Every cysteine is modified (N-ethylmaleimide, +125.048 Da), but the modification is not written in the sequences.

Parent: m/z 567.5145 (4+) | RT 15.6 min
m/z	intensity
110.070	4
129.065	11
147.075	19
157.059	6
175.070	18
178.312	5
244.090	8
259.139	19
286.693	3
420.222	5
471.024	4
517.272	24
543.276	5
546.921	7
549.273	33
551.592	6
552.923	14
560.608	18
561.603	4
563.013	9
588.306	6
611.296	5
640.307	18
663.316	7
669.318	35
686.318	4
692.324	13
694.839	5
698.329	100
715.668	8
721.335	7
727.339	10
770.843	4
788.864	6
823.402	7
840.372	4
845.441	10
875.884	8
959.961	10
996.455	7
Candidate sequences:
- SSSSSADTRPGHHDGSLAPTGSR (prob. 0.99)
Elemental formula: C89H143N33O37; Calculated mass: 2266.0323 Da; Mass error: -1.5 ppm; Explained intensity: 74%; Cleavages seen: 12 of 22; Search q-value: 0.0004; Neutral mass: 2266.029 Da; Order not shown by the fragments: A6-D7, T8-R9, P10-H12, H13-D14, G15-L17, T20-R23
Identified fragments:
  698.329 y21^3+
  669.318 y20^3+
  549.273 y11^2+
  517.272 y5
  147.075 a2
  259.139 y5^2+
  175.070 b2
  640.307 y19^3+
  727.339 y22^3+
  959.961 y19^2+
  845.441 y9
  563.013 p-H2O^4+
  875.884 b18^2+
  244.090 b3-H2O
  823.402 y16^2+
  157.059 b2-H2O
  588.306 y6
  611.296 y18^3+
  420.222 y4
  694.839 y14^2+
  840.372 b17^2+
  686.318 y14-NH3^2+
  110.070 imm. H

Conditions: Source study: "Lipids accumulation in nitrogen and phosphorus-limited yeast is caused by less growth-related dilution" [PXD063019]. Species listed for the study: Yarrowia lipolytica and Rhodotorula toruloides. Recorded for this sample: strain: IFO0880; material: cells; method: label-free data-dependent acquisition, Orbitrap Fusion Lumos. Digestion of the proteins employed trypsin. Frag. method: HCD.